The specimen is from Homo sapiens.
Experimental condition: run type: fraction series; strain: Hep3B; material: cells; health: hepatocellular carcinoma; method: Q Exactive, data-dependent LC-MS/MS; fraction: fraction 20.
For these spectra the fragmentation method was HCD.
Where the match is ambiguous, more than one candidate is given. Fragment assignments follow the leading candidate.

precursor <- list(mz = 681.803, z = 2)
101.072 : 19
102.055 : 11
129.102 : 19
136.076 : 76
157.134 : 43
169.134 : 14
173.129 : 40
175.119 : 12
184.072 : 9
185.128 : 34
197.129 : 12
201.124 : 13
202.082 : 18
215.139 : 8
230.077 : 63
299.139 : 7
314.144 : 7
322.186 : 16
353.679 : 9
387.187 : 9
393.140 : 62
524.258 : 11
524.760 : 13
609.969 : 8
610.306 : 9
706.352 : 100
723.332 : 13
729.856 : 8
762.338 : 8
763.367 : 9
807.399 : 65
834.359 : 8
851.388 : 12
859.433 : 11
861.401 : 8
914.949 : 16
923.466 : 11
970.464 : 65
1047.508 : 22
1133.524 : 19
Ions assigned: 175.119 y1 +R | 322.186 y2 +F | 706.352 y6 | 353.679 y6++ | 807.399 y7 +T | 970.464 y8 +Y | 1133.524 y9 +Y | 230.077 b2 +ND | 393.140 b3 +Y | 202.082 a2 | 102.055 Imm-E | 136.076 Imm-Y
Best candidate: NDYYTPTGEFR, 99%
Elemental formula: C61H83N15O21 | Theoretical neutral mass: 1361.5888 Da | Share of listed intensity explained: 56% | Bond coverage: 6 of 10 | Protein's organism: Homo sapiens | Precursor neutral mass: 1361.591 Da